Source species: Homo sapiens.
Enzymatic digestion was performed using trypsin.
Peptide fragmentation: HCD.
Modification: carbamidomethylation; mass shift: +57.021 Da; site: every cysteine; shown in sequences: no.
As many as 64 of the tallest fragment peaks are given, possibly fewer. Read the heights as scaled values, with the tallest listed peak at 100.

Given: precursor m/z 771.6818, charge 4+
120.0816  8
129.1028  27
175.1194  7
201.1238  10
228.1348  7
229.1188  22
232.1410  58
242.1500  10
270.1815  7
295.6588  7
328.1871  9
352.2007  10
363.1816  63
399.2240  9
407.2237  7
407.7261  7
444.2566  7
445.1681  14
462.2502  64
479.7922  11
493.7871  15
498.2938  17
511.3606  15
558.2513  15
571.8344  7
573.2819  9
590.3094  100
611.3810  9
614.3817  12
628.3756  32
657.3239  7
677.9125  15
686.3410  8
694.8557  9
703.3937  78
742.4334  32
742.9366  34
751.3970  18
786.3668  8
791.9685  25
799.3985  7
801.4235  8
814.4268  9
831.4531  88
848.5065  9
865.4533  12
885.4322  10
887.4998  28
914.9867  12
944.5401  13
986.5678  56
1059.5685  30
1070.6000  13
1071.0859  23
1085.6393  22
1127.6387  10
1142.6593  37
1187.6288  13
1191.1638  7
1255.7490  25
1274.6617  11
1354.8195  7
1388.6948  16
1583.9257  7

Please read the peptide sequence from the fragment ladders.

Given a precursor m/z of 771.6818 and a charge of 4+, the neutral mass equals 3082.698 Da.

Take water plus a proton (19.018) as the start and read the y series from the C-terminus:
y1 175.1194: +156.1016 = R
y2 232.1410: +57.0216 = G
y3 363.1816: +131.0406 = M
y4 462.2502: +99.0686 = V
y5 590.3094: +128.0592 = Q
y6 703.3937: +113.0843 = L/I
y7 831.4531: +128.0594 = Q
y8 944.5401: +113.0870 = L/I
y9 1059.5685: +115.0284 = D
y10 1187.6288: +128.0603 = Q
y11 1274.6617: +87.0329 = S
y12 1388.6948: +114.0331 = N
Subtracting the last y ion from MH+: 1695.01 = unidentified residues

Beginning at a proton (1.007), read the b ions from the N-terminus:
b ion 511.3606: +510.3533 = unidentified residues
b ion 887.4998: +376.1392 = unidentified residues
b ion 986.5678: +99.0680 = V
b ion 1085.6393: +99.0715 = V
b ion 1142.6593: +57.0200 = G
b ion 1255.7490: +113.0897 = L/I
b ion 1354.8195: +99.0705 = V

Between the cleavages of b 1354.8195 and y 1388.6948, by the precursor mass: 341.20 = unidentified residues

From these steps alone: [gap 510.3533][gap 376.1392]VVGLV[gap 341.20]NSQDLQLQVMGR. Read L as L or I.

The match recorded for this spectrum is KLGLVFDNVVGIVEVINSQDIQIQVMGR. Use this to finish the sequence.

510.3533 Da is KLGLV, whose residues add up to 510.353.
376.1392 Da is FDN, whose residues add up to 376.138.
341.20 Da is EVI, whose residues add up to 341.195.
Total: 3082.685 Da calculated, 3082.698 Da from the precursor.

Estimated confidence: very strong, 99%
Assignments: 120.08 is F immonium, 175.12 is y1, 201.12 is internal VE-CO, 228.13 is internal IN, 229.12 is internal VE, 232.14 is y2, 242.15 is internal IQ, 270.18 is internal GLV, 295.66 is y5^2, 328.19 is internal VEV, 352.20 is y6^2, 363.18 is y3, 399.22 is internal GIVE, 444.26 is b8^2, 445.17 is internal NSQD, 462.25 is y4, 493.79 is b9^2, 511.36 is b5, 571.83 is b11^2, 573.28 is y5-NH3, 590.31 is y5, 628.38 is b12^2, 677.91 is b13^2, 686.34 is y12-NH3^2, 694.86 is y12^2, 703.39 is y6, 742.43 is b14^2, 742.94 is b14^2 iso1, 751.40 is y13^2, 791.97 is b15^2, 814.43 is y7-NH3, 831.45 is y7, 848.51 is b16^2, 865.45 is y15^2, 887.50 is b8, 914.99 is y16^2, 944.54 is y8, 986.57 is b9, 1059.57 is y9, 1070.60 is b20^2, 1085.64 is b10, 1142.66 is b11, 1187.63 is y10, 1191.16 is b22^2, 1255.75 is b12, 1274.66 is y11, 1354.82 is b13, 1388.69 is y12